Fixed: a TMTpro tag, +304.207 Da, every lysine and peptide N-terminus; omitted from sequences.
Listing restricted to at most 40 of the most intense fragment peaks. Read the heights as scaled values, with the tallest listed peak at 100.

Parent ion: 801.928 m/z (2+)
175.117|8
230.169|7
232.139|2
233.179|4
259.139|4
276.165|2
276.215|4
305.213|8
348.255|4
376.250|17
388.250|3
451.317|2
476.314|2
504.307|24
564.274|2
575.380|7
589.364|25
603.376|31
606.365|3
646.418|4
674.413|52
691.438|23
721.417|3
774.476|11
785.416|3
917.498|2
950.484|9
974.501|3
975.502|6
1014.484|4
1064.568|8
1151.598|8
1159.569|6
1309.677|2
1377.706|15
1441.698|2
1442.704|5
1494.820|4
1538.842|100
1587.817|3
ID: M(ox)SFVNDLTVTR (near certain)
PTMs: oxidation on M1
Molecular formula: C63[13C]7H116N16[15N]2O22S
Calculated monoisotopic mass: 1601.8408 Da
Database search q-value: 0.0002
Protein: Adipocyte plasma membrane-associated protein (Apmap, Q9D7N9)
Protein positions: 196-206
Protein's organism: Mus musculus
Precursor neutral mass: 1601.841 Da
Residues the ladder does not order: N5-D6, L7-V9
Labelled peaks:
- y1 +R, 175.12
- y2 +T, 276.17
- y5 +LTV, 589.36
- y8 +VND, 917.50
- y9 +F, 1064.57
- y10 +S, 1151.60
- b4, 785.42
- b6 +ND, 1014.48
- y2-NH3, 259.14
- b4-CH4SO, 721.42
- b6-CH4SO, 950.48
- b9-H2O, 1309.68
- cleaved tag, 305.21

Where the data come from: Source organism: Mus musculus. Experimental condition: strain: C57BL/6J; genotype: wild type; mixed in run: ages 6, 15, 24 and 30 months. Enzyme: trypsin. Acquisition was done on Orbitrap Fusion Lumos.